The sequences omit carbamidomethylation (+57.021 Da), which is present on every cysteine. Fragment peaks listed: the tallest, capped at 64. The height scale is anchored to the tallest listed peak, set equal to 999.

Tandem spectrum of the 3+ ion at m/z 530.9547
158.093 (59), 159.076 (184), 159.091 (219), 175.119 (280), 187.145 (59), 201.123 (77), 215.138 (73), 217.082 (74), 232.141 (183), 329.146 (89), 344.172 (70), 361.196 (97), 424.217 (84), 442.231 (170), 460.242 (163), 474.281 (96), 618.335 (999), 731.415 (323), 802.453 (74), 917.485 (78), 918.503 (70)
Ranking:
#1 TGSTIITDALSGLWR (0.99)
Modifications: none | Chemical formula: C70H115N19O23 | Calculated monoisotopic mass: 1589.8413 Da | Precursor mass error: +0.6 ppm | Explained intensity: 90% | Bonds covered: 9 of 14 | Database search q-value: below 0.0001 | Protein match: histidine kinase (chvG, Q5LVJ0) | Organism: Ruegeria pomeroyi | Order taken from the database: T1-G2, S3-I5, I6-T7, S11-G12
Peaks accounted for:
158.093 59 y1-NH3
159.076 184 b2
159.091 219 Imm-W
175.119 280 y1
187.145 59 internal TI-CO
201.123 77 internal LS
215.138 73 internal TI
217.082 74 internal TD
232.141 183 ?
329.146 89 b4-H2O
344.172 70 y2-NH3
361.196 97 y2
424.217 84 ?
442.231 170 b5-H2O
460.242 163 b5
474.281 96 y3
618.335 999 y5
731.415 323 y6
802.453 74 y7
917.485 78 y8
918.503 70 ?

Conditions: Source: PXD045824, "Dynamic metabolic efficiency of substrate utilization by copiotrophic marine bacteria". Species in the dataset: Alteromonas macleodii and Ruegeria pomeroyi DSS-3. Peptides were produced with trypsin as the protease. Data were collected on Orbitrap Fusion.